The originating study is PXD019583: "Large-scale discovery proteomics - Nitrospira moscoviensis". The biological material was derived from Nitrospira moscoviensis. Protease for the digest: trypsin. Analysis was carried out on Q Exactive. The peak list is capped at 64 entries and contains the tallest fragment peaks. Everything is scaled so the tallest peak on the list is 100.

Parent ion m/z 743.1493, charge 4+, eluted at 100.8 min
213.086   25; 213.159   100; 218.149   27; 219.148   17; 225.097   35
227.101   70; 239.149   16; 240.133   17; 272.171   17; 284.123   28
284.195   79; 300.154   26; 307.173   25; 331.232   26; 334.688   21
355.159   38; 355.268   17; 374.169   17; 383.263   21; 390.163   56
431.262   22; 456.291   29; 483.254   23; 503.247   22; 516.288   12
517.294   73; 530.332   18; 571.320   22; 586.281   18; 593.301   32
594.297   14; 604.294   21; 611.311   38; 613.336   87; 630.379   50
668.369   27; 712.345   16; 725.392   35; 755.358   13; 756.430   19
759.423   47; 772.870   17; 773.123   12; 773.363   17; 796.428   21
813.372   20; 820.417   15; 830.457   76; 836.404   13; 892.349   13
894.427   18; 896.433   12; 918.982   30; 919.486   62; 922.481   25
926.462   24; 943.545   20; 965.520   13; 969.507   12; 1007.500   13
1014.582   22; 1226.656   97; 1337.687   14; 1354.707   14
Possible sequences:
  VLAVFPEYLTPEQKQPDALAELGELAK (confidence 99%)
Mods: none; Chemical formula: C137H217N31O42; Calculated mass: 2968.5797 Da; Error: -3.9 ppm; Intensity explained: 64%; Source protein: Isocitrate dehydrogenase [NADP] (idh, A0A0K2G8E9); Location: 49-75; Protein's organism: Nitrospira moscoviensis
Identified fragments: y2 (218.149) | y3 (331.232) | y5 (517.294) | y6 (630.379) | y7 (759.423) | y8 (830.457) | y9 (943.545) | y10 (1014.582) | y12 (1226.656) | y13 (1354.707) | y17 2+ (918.982) | y18 2+ (969.507) | b2 (213.159) | b3 (284.195) | b4 (383.263) | b5 (530.332) | b7 (756.430) | b8 (919.486) | y13-NH3 (1337.687) | a4 (355.268) | int(PD) (213.086) | int(PE) (227.101) | int(PDA) (284.123) | int(DAL) (300.154) | int(PEQ) (355.159) | int(FPE) (374.169) | int(PEY) (390.163) | int(LAVF) (431.262) | int(PEQK) (483.254) | int(PEYL) (503.247) | int(PEYLT) (604.294) | int(PEQKQ) (611.311)